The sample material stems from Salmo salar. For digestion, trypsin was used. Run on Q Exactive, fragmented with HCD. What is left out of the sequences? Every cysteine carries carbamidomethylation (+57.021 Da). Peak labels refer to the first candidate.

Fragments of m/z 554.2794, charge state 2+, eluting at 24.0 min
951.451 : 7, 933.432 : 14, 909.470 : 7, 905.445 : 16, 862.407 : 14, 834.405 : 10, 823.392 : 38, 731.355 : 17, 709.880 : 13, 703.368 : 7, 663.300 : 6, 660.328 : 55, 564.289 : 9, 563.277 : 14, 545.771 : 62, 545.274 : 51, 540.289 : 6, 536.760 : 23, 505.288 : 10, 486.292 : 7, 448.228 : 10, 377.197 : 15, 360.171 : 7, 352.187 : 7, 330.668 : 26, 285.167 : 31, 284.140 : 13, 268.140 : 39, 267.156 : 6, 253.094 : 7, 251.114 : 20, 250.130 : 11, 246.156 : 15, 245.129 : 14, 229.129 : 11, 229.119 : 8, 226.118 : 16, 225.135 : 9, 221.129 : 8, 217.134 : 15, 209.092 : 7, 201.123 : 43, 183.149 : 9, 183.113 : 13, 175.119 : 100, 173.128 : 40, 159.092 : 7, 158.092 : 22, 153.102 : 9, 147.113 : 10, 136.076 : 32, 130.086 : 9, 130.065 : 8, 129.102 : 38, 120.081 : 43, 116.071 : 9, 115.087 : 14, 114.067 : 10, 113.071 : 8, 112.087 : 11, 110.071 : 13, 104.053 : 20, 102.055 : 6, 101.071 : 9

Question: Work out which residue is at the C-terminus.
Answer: R = arginine.

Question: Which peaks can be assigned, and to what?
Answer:
101.071: a1
104.053: immonium M
112.087: immonium R-NH3
136.076: immonium Y
158.092: y1-NH3
159.092: immonium W
175.119: y1
229.129: y2-NH3
246.156: y2
267.156: b2-H2O
268.140: b2-NH3
284.140: internal PW
285.167: b2
330.668: y5++
360.171: y3-NH3
377.197: y3
448.228: b3
545.771: parent-NH3++
563.277: y4
660.328: y5
703.368: a5
731.355: b5
823.392: y6
834.405: a6
862.407: b6
905.445: a7
933.432: b7

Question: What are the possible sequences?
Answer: QRYPWMAR
How sure: firm, 99%
Alternative assignments: none

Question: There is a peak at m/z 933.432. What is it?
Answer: Identity of m/z 933.432: b7 - the first 7 residues (QRYPWMA), charge 1+.

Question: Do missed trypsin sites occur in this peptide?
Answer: The chain stayed uncut after R2, which makes 1.

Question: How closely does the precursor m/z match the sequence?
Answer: The calculated value is m/z 554.2795, and the resulting error is -0.1 ppm.

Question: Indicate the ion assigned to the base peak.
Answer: m/z 175.119 = y1; the last residue (R), charge 1+.